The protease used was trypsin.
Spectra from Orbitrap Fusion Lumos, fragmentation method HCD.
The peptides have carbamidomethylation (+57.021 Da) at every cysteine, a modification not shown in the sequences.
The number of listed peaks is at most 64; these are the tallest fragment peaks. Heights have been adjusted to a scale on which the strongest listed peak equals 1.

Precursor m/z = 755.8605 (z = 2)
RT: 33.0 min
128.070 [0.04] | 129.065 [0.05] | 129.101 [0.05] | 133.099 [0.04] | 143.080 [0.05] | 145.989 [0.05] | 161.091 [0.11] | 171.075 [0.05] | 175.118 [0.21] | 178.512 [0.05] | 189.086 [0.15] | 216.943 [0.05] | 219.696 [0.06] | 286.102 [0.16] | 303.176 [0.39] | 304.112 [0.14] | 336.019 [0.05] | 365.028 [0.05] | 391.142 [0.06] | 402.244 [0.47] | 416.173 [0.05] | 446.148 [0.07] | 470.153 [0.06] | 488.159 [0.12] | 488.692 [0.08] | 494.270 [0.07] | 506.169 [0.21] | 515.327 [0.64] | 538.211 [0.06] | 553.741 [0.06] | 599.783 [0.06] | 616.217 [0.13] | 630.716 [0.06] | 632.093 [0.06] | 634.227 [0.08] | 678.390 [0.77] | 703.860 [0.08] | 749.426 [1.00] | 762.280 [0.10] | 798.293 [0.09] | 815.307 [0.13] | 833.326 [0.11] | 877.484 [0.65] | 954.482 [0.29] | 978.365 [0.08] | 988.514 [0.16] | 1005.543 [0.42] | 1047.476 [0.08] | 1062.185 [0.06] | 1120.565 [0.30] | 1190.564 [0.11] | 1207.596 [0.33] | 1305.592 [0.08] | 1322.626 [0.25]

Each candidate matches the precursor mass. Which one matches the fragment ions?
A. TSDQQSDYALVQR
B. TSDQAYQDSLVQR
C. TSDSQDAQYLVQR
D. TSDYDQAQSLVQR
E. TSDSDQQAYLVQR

Candidate E. Counting the matched b and y ions gives 10 for A, 8 for B, 14 for C, 8 for D and 18 for E.

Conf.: confident
Fragment matches:
ion	m/z
a2	161.09
b2-H2O	171.08
y1	175.12
b2	189.09
b3-H2O	286.10
y2	303.18
b3	304.11
b4	391.14
y3	402.24
internal-DSDQ	446.15
b5-H2O	488.16
b5	506.17
y4	515.33
b6-H2O	616.22
b6	634.23
y5	678.39
y6	749.43
b7	762.28
b8-H2O	815.31
b8	833.33
y7	877.48
b9-H2O	978.37
y8-NH3	988.51
y8	1005.54
y9	1120.57
y10-NH3	1190.56
y10	1207.60
y11-NH3	1305.59
y11	1322.63